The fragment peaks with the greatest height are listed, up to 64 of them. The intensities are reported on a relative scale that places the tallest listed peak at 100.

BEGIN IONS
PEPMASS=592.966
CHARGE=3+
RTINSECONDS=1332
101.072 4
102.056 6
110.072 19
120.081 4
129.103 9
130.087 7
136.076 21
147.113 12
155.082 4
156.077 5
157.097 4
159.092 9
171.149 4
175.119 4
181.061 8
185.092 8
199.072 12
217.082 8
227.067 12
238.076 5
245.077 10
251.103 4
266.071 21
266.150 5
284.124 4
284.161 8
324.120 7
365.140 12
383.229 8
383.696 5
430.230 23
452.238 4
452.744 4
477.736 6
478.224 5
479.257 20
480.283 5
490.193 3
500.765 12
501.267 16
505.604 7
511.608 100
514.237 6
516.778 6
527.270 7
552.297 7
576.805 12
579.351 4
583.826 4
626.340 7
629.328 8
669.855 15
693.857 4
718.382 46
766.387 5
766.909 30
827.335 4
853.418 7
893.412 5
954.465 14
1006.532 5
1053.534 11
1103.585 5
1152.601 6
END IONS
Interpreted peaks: 511.608 -> y15+++, 718.382 -> y14++, 766.909 -> y15++, 430.230 -> y4, 479.257 -> y14+++, 110.072 -> immonium H, 501.267 -> y5, 669.855 -> y13++, 954.465 -> y9, 576.805 -> y11++, 147.113 -> y1, 227.067 -> b2-H2O, 1053.534 -> y10, 245.077 -> b2, 129.103 -> y1-H2O, 284.161 -> int. PSV, 217.082 -> a2, 185.092 -> int. PS, 629.328 -> y6, 383.229 -> int. PSVV, 324.120 -> b3-H2O, 527.270 -> y10++, 853.418 -> y8, 130.087 -> y1-NH3, 626.340 -> y12++, 102.056 -> a1, 1152.601 -> y11, 477.736 -> y9++, 383.696 -> y7++, 480.283 -> int. PPSVV, 766.387 -> y7, 266.150 -> int. PSV-H2O, 284.124 -> int. PGE, 155.082 -> int. PG, 101.072 -> immonium Q, 579.351 -> int. PPSVVV, 157.097 -> int. PS-CO
Best hit: Q(+0.98)DPPSVVVTSHQAPGEK
Match confidence: near certain, 99%
Modifications: deamidation on Q1
Molecular formula: C76H121N21O28
Share of listed intensity explained: 72%
Taxon: Homo sapiens
Neutral mass: 1775.876 Da
Residues the ladder does not order: Q1-D2, P14-E16

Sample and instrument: Species sampled: Homo sapiens. Conditions of this sample: material: blood plasma. The digesting enzyme was trypsin. Fragmentation type: HCD.